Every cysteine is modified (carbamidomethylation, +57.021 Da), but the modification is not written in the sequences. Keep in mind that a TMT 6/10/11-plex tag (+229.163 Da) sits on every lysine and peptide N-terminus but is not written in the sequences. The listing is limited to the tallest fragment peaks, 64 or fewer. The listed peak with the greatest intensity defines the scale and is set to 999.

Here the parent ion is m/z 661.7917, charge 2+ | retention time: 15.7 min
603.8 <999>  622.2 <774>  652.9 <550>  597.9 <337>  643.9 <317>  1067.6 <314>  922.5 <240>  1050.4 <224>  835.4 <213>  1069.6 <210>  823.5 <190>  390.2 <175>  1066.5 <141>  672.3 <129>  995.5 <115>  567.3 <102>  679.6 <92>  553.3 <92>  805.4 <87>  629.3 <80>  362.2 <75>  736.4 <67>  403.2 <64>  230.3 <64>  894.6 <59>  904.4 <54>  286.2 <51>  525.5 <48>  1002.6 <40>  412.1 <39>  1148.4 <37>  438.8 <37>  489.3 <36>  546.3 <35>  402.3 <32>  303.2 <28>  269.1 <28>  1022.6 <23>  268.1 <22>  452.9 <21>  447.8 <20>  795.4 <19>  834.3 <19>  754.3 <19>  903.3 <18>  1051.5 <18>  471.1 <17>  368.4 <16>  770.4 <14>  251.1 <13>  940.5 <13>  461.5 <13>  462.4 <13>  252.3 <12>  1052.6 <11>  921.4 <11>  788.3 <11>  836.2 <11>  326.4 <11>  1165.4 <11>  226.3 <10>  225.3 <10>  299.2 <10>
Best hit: CYS(ph)GGSVQR (confidence 99%)
Mass error: -0.0 ppm
Bond coverage: 7 of 8
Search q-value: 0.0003
Source protein: Protein FAM53B (FAM53B, Q14153)
Location: 146-154
Peak annotations:
622.2 → b3-H3PO4
652.9 → precursor-H2O(2+)
922.5 → b7-H3PO4
1050.4 → b8-H3PO4
835.4 → y8-H3PO4
823.5 → b6-H3PO4
390.2 → b1
672.3 → y7-H3PO4
553.3 → b2
362.2 → a1
736.4 → b5-H3PO4
286.2 → y2-NH3
1002.6 → b7-H2O
1148.4 → b8
489.3 → y4
546.3 → y5
402.3 → y3
303.2 → y2
1051.5 → b8-H3PO4 13C
836.2 → y8-H3PO4 13C

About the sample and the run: The sample was obtained from Homo sapiens. Recorded for this sample: strain: ALL-5 primary acute lymphoblastic leukemia cells; material: cells (G1 phase, elutriated); health: acute lymphoblastic leukemia; medium: Iscove's Modified Dulbecco's Medium with supplements; extract: phosphopeptide enriched (TiO2 and Fe-NTA). Proteins were proteolysed with trypsin. Spectra were acquired on Orbitrap Fusion Lumos. Fragments were measured at unit resolution, so match them within 0.5 m/z.